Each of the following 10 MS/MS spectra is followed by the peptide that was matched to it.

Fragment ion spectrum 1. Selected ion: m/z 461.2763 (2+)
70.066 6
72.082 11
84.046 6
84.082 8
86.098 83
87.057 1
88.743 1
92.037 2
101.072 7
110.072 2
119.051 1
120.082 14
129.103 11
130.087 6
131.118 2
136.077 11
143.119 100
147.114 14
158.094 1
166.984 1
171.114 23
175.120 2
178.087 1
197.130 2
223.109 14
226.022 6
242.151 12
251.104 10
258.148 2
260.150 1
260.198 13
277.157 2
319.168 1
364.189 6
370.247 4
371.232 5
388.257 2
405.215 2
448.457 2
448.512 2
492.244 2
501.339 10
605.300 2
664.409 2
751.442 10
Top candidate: GLSYLQLK
Confidence: 99%
Modified residues: none; Molecular formula: C43H72N10O12; Error: +5.3 ppm; Protein: Protein virilizer homolog (VIRMA, Q69YN4); Order not shown by the fragments: G1-L2
Fragment annotation: 147.114 (y1), 260.198 (y2), 388.257 (y3), 501.339 (y4), 664.409 (y5), 751.442 (y6), 171.114 (b2), 258.148 (b3), 129.103 (y1-H2O), 130.087 (y1-NH3), 370.247 (y3-H2O), 371.232 (y3-NH3), 143.119 (a2), 223.109 (internal-SY-CO), 242.151 (internal-LQ), 251.104 (internal-SY), 277.157 (internal-YL), 364.189 (internal-LSY), 405.215 (internal-YLQ), 84.046 (imm(Q-NH3)), 84.082 (imm(K-NH3)), 86.098 (imm(L/I)), 101.072 (imm(Q)), 136.077 (imm(Y))

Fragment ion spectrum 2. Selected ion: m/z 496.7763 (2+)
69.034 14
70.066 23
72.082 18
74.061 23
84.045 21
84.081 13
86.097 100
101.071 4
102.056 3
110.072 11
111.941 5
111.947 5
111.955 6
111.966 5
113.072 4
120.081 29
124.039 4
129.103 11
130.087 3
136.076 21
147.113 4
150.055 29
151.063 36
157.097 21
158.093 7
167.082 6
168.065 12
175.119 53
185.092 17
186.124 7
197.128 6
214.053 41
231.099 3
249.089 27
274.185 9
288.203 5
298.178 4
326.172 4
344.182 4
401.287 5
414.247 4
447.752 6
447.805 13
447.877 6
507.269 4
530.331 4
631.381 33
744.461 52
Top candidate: TM[Oxidation]LTELLR
Confidence: 99%
Modified residues: oxidation on M2; Molecular formula: C42H77N11O14S; Error: +0.8 ppm; Protein: Protein virilizer homolog (VIRMA, Q69YN4); Order not shown by the fragments: T1-M2
Fragment annotation: 175.119 (y1), 288.203 (y2), 401.287 (y3), 530.331 (y4), 631.381 (y5), 744.461 (y6), 249.089 (b2), 158.093 (y1-NH3), 185.092 (b2-CH4SO), 298.178 (b3-CH4SO), 74.061 (a1), 231.099 (internal-TE), 326.172 (internal-LTE-H2O), 344.182 (internal-LTE), 84.045 (imm(E-H2O)), 86.097 (imm(L/I)), 102.056 (imm(E))

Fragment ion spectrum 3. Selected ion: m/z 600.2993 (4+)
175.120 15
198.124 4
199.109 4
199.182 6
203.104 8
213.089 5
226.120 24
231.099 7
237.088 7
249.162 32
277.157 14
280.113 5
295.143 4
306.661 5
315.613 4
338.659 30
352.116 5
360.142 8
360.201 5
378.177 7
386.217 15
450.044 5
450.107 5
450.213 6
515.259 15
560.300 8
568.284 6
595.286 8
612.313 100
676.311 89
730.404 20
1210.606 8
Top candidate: LYTEEAFDKLPQSTVPEM[Oxidation]QR
Confidence: 90%
Modified residues: oxidation on M18; Molecular formula: C105H164N26O36S; Error: +6.6 ppm; Protein: Probable ATP-dependent RNA helicase DHX35 (DHX35, Q9H5Z1); Order not shown by the fragments: L1-Y2, T3-L10, P11-V15, P16-E17, M18-Q19
Fragment annotation: 175.120 (y1), 450.213 (y3), 676.311 (y5), 338.659 (y5^2), 277.157 (b2), 1210.606 (b10), 386.217 (y3-CH4SO), 515.259 (y4-CH4SO), 612.313 (y5-CH4SO), 306.661 (y5-CH4SO^2), 249.162 (a2), 198.124 (internal-PQ-CO), 203.104 (internal-TE-CO), 213.089 (internal-TE-H2O), 226.120 (internal-PQ), 231.099 (internal-TE), 360.142 (internal-TEE)

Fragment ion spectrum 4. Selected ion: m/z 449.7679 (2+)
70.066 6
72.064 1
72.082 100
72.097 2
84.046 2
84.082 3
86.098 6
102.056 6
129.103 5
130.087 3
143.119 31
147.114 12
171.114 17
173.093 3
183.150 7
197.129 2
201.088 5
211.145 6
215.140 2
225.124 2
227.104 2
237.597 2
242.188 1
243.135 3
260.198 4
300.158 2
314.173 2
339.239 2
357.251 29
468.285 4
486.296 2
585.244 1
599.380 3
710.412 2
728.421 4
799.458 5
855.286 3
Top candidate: VAELEPLK
Confidence: 99%
Modified residues: none; Molecular formula: C41H71N9O13; Error: +4.6 ppm; Protein: Calcium-binding and coiled-coil domain-containing protein 1 (CALCOCO1, Q9P1Z2); Order not shown by the fragments: none
Fragment annotation: 147.114 (y1), 260.198 (y2), 357.251 (y3), 486.296 (y4), 599.380 (y5), 728.421 (y6), 799.458 (y7), 171.114 (b2), 300.158 (b3), 129.103 (y1-H2O), 130.087 (y1-NH3), 242.188 (y2-H2O), 339.239 (y3-H2O), 468.285 (y4-H2O), 710.412 (y6-H2O), 143.119 (a2), 173.093 (internal-AE-CO), 183.150 (internal-PL-CO), 201.088 (internal-AE), 211.145 (internal-PL), 215.140 (internal-EL-CO), 225.124 (internal-EL-H2O), 227.104 (internal-EP), 243.135 (internal-EL), 314.173 (internal-AEL), 70.066 (imm(P)), 72.082 (imm(V)), 84.046 (imm(E-H2O)), 84.082 (imm(K-NH3)), 86.098 (imm(L/I)), 102.056 (imm(E))

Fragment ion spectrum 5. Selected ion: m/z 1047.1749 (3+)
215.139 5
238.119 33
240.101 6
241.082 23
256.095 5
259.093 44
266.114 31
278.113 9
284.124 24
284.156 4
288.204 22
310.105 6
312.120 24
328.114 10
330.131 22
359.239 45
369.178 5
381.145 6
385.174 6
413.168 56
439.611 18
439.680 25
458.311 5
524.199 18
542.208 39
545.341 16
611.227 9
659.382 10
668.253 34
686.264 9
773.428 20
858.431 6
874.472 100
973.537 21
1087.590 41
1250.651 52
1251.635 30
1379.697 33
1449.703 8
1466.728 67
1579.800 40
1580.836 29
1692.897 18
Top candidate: [Gln->pyro-Glu]-QTAEESGITNSASSTLLSEYNVTNNSVALR
Confidence: 99%
Modified residues: cyclisation to pyroglutamate on the N-terminus; Molecular formula: C130H211N37O53; Error: +2.4 ppm; Protein: Cell division cycle 5-like protein (CDC5L, Q99459); Order not shown by the fragments: Q1-A3, S6-G7, I8-T15, L29-R30
Fragment annotation: 288.204 (y2), 359.239 (y3), 458.311 (y4), 545.341 (y5), 659.382 (y6), 773.428 (y7), 874.472 (y8), 973.537 (y9), 1087.590 (y10), 1250.651 (y11), 1379.697 (y12), 1466.728 (y13), 1579.800 (y14), 1692.897 (y15), 284.124 (b3), 413.168 (b4), 542.208 (b5), 686.264 (b7), 1449.703 (y13-NH3), 266.114 (b3-H2O), 524.199 (b5-H2O), 611.227 (b6-H2O), 668.253 (b7-H2O), 385.174 (a4), 215.139 (internal-IT), 241.082 (internal-EE-H2O), 259.093 (internal-EE), 278.113 (internal-YN), 312.120 (internal-AEE-H2O), 330.131 (internal-AEE)

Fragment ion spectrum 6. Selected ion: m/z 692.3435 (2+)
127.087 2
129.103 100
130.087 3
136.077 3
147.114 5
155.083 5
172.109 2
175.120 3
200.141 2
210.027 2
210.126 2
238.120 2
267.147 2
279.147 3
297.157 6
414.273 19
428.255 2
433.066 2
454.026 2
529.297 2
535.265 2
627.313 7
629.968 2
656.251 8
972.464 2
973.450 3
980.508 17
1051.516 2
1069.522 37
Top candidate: KADGTC[Carbamidomethyl]NTNFKK
Confidence: 90%
Modified residues: carbamidomethylation on C6; Molecular formula: C57H94N18O20S; Error: +8.1 ppm; Protein: Inositol-trisphosphate 3-kinase C (ITPKC, Q96DU7); Order not shown by the fragments: K1-A2, G4-K11
Fragment annotation: 147.114 (y1), 1069.522 (y9), 535.265 (y9^2), 200.141 (b2), 129.103 (y1-H2O), 130.087 (y1-NH3), 1051.516 (y9-H2O), 297.157 (b3-H2O)

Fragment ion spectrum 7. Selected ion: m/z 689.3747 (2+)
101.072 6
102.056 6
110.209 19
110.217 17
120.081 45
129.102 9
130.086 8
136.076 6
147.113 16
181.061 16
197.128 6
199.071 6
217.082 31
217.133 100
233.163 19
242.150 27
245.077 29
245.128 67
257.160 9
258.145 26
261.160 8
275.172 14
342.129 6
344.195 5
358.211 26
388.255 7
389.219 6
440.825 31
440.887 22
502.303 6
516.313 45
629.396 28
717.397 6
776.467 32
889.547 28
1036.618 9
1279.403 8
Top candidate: DEPFLFIGALQK
Confidence: 99%
Modified residues: none; Molecular formula: C66H100N14O18; Error: +0.6 ppm; Protein: Transcription initiation factor TFIID subunit 4B (TAF4B, Q92750); Order not shown by the fragments: D1-E2, G8-A9
Fragment annotation: 147.113 (y1), 275.172 (y2), 388.255 (y3), 516.313 (y5), 629.396 (y6), 776.467 (y7), 889.547 (y8), 1036.618 (y9), 245.077 (b2), 342.129 (b3), 129.102 (y1-H2O), 130.086 (y1-NH3), 257.160 (y2-H2O), 258.145 (y2-NH3), 217.082 (a2), 217.133 (internal-PF-CO), 233.163 (internal-FL-CO), 242.150 (internal-LQ), 245.128 (internal-PF), 261.160 (internal-FL), 358.211 (internal-PFL), 389.219 (internal-FIGA), 101.072 (imm(Q)), 102.056 (imm(E)), 120.081 (imm(F))

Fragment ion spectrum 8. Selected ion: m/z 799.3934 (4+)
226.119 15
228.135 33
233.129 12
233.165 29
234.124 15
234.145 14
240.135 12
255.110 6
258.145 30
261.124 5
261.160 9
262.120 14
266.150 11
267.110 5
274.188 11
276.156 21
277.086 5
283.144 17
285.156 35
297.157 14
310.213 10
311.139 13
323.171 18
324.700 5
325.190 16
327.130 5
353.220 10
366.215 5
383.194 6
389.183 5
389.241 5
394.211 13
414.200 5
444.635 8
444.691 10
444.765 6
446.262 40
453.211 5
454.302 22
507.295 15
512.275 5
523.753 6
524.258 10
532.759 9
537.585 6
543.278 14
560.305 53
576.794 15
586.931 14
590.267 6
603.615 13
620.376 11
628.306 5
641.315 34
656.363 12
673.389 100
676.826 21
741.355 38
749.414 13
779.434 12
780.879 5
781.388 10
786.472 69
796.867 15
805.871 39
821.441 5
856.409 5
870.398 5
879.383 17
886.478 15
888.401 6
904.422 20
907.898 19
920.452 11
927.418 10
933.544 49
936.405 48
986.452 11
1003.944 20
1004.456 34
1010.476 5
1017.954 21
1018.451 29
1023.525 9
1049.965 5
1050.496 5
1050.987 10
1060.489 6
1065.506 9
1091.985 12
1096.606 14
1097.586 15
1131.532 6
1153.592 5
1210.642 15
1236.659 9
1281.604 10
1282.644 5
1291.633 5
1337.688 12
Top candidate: NLPPQALIEHHEEAEEM[Oxidation]GGYFIINGIEK
Confidence: 90%
Modified residues: oxidation on M17; Molecular formula: C142H216N36O46S; Error: +1.7 ppm; Protein: DNA-directed RNA polymerase I subunit RPA2 (POLR1B, Q9H9Y6); Order not shown by the fragments: N1-L2, P4-M17, E27-K28
Fragment annotation: 276.156 (y2), 389.241 (y3), 446.262 (y4), 560.305 (y5), 673.389 (y6), 786.472 (y7), 933.544 (y8), 1096.606 (y9), 1210.642 (y11), 228.135 (b2), 325.190 (b3), 258.145 (y2-H2O), 543.278 (y5-NH3), 656.363 (y6-NH3), 781.388 (b14-H2O^2), 285.156 (internal-ING), 297.157 (internal-PQA), 323.171 (internal-PPQ), 394.211 (internal-PPQA), 414.200 (internal-NGIE), 507.295 (internal-PPQAL), 620.376 (internal-PPQALI)

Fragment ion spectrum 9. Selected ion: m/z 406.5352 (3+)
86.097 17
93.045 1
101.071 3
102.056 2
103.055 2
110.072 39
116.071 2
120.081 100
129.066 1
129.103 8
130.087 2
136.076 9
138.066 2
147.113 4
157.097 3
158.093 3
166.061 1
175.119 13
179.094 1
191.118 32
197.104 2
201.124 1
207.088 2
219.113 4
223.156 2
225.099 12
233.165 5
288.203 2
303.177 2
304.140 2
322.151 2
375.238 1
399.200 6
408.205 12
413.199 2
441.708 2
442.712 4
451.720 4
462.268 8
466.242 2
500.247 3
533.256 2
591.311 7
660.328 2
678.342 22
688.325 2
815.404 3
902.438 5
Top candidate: AFPSHSESSIR
Confidence: 99%
Modified residues: none; Molecular formula: C52H80N16O18; Error: +0.1 ppm; Order not shown by the fragments: A1-F2
Fragment annotation: 175.119 (y1), 288.203 (y2), 375.238 (y3), 462.268 (y4), 591.311 (y5), 678.342 (y6), 815.404 (y7), 408.205 (y7^2), 902.438 (y8), 451.720 (y8^2), 500.247 (y9^2), 219.113 (b2), 158.093 (y1-NH3), 660.328 (y6-H2O), 399.200 (y7-H2O^2), 442.712 (y8-H2O^2), 191.118 (a2), 197.104 (internal-SH-CO), 201.124 (internal-SI), 207.088 (internal-SH-H2O), 225.099 (internal-SH), 304.140 (internal-PSH-H2O), 322.151 (internal-PSH), 86.097 (imm(L/I)), 102.056 (imm(E)), 110.072 (imm(H)), 120.081 (imm(F))

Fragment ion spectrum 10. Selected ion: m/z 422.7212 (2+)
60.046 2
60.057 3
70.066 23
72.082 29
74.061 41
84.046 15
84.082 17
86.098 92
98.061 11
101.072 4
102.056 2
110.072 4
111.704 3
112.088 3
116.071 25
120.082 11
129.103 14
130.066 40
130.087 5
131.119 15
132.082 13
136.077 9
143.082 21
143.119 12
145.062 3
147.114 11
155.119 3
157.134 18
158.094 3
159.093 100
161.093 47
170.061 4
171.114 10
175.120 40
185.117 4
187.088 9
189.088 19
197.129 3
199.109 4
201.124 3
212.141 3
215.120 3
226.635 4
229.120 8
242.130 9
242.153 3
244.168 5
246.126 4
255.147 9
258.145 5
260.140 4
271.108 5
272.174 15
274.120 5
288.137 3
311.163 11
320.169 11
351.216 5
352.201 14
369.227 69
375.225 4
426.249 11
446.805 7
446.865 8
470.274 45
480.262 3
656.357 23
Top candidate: TSWTPPR
Confidence: 99%
Modified residues: none; Molecular formula: C38H57N11O11; Error: +4.7 ppm; Protein: Probable ATP-dependent RNA helicase DDX41 (DDX41, Q9UJV9); Order not shown by the fragments: T1-S2
Fragment annotation: 175.120 (y1), 272.174 (y2), 369.227 (y3), 470.274 (y4), 656.357 (y5), 189.088 (b2), 158.094 (y1-NH3), 255.147 (y2-NH3), 351.216 (y3-H2O), 352.201 (y3-NH3), 226.635 (y4-H2O^2), 320.169 (y5-NH3^2), 74.061 (a1), 161.093 (a2), 171.114 (internal-TP-CO), 199.109 (internal-TP), 246.126 (internal-SW-CO), 260.140 (internal-WT-CO), 274.120 (internal-SW), 288.137 (internal-WT), 60.046 (imm(S)), 70.066 (imm(P)), 112.088 (imm(R-NH3)), 159.093 (imm(W))

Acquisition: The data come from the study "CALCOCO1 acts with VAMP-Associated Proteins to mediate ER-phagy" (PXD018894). Organism of origin: Homo sapiens. Experimental condition: strain: Flp-In T-REx HEK293; material: cell lysate; genotype: stable expression of EGFP-CALCOCO1; treatment: bait: EGFP-CALCOCO1; extract: GFP immunoprecipitate. The proteins underwent trypsin digestion. Instrument: Q Exactive (fragmentation by HCD).